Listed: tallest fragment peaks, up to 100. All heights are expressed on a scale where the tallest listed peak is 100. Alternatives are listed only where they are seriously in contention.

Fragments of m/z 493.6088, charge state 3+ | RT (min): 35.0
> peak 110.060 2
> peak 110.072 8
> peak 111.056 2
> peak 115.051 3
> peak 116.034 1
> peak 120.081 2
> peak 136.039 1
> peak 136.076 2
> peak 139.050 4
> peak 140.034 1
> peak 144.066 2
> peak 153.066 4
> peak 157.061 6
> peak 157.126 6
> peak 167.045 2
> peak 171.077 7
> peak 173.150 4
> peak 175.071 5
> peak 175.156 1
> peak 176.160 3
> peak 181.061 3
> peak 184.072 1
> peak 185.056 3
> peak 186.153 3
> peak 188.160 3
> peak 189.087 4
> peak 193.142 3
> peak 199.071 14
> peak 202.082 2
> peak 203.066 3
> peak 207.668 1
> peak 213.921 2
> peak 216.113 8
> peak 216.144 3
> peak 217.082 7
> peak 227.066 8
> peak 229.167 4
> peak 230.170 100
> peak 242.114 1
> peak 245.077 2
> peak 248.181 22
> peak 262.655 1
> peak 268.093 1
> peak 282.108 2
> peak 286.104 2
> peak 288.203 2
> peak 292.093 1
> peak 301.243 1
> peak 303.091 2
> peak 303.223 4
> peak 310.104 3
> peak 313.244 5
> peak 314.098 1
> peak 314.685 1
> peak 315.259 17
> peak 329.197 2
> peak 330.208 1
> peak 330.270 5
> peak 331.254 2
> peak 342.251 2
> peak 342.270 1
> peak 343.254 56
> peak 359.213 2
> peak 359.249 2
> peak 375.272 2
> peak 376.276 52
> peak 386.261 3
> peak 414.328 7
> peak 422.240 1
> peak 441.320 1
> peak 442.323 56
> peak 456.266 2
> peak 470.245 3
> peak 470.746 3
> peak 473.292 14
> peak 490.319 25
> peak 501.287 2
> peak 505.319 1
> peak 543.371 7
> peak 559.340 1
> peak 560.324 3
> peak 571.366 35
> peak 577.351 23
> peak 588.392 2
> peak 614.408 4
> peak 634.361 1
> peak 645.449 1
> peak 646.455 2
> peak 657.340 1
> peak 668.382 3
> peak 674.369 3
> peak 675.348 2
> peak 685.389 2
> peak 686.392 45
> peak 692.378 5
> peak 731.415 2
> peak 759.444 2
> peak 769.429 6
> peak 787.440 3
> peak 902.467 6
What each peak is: 376.28 (y1 +K(+229.16)); 490.32 (y2 +N); 577.35 (y3 +S); 692.38 (y4 +D); 343.25 (b1 +(+229.16)-L); 442.32 (b2 +V); 571.37 (b3 +E); 686.39 (b4 +D); 787.44 (b5 +T); 902.47 (b6 +D); 359.25 (y1-NH3); 473.29 (y2-NH3); 559.34 (y3-H2O); 560.32 (y3-NH3); 674.37 (y4-H2O); 675.35 (y4-NH3); 668.38 (b4-H2O); 769.43 (b5-H2O); 315.26 (a1); 414.33 (a2); 543.37 (a3); 759.44 (a5); 175.07 (DS-CO internal); 184.07 (SN-H2O internal); 185.06 (DS-H2O internal); 189.09 (DT-CO internal); 199.07 (DT-H2O internal); 202.08 (SN internal); 203.07 (DS internal); 217.08 (DT internal); 227.07 (ED-H2O internal); 245.08 (ED internal); 230.17 (intact tag)
Candidate: (+229.16)-LVEDTDSNK(+229.16)
Assignment confidence: firm
Could also be: none found
Mods: a TMT 6/10/11-plex tag on the N-terminus and a TMT 6/10/11-plex tag on K9
Molecular formula: C57[13C]8H109N13[15N]2O23
Explained intensity: 73%
Bond coverage: 8 of 8
Source protein: leucine--tRNA ligase (PF3D7_0622800, C6KT64)
Location: 136-144
Protein's organism: Plasmodium falciparum
Precursor neutral mass: 1477.805 Da
Residues the ladder does not order: none

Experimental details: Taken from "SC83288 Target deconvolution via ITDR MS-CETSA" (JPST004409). Taxonomy: Plasmodium falciparum. Conditions of this sample: run type: fraction series; material: live cells; treatment: SC83288 dose series and vehicle (DMSO); thermal challenge temperature: 37 °C; TMT channels: 10-point SC83288 concentration range and DMSO; fraction: 8. The sample was digested using trypsin. The fragmentation method was HCD, and the measurements were made on Q Exactive.